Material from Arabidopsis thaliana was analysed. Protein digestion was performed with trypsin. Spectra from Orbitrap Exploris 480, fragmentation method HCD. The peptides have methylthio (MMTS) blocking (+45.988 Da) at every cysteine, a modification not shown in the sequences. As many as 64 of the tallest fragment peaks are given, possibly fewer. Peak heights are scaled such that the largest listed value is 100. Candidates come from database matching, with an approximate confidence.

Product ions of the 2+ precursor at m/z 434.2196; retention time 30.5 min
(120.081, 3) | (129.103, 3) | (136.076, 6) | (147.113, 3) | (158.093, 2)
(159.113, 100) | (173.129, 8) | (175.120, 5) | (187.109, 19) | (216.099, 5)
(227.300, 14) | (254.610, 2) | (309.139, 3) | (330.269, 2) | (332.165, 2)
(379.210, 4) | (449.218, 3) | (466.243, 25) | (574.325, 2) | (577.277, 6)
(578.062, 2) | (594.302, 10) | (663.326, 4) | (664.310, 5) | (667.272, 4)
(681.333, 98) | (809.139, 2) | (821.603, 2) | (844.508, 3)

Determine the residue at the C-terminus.
R, that is, arginine.

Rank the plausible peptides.
SVSQSGFR (0.99)

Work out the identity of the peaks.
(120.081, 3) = imm. F | (129.103, 3) = n/a | (136.076, 6) = n/a | (147.113, 3) = n/a | (158.093, 2) = y1-NH3
(159.113, 100) = a2 | (173.129, 8) = n/a | (175.120, 5) = y1 | (187.109, 19) = b2 | (216.099, 5) = int SQ
(227.300, 14) = n/a | (254.610, 2) = n/a | (309.139, 3) = n/a | (330.269, 2) = n/a | (332.165, 2) = y6-H2O++
(379.210, 4) = y3 | (449.218, 3) = y4-NH3 | (466.243, 25) = y4 | (574.325, 2) = n/a | (577.277, 6) = y5-NH3
(578.062, 2) = n/a | (594.302, 10) = y5 | (663.326, 4) = y6-H2O | (664.310, 5) = y6-NH3 | (667.272, 4) = n/a
(681.333, 98) = y6 | (809.139, 2) = n/a | (821.603, 2) = n/a | (844.508, 3) = n/a

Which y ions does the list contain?
y1, y3, y4, y5 and y6.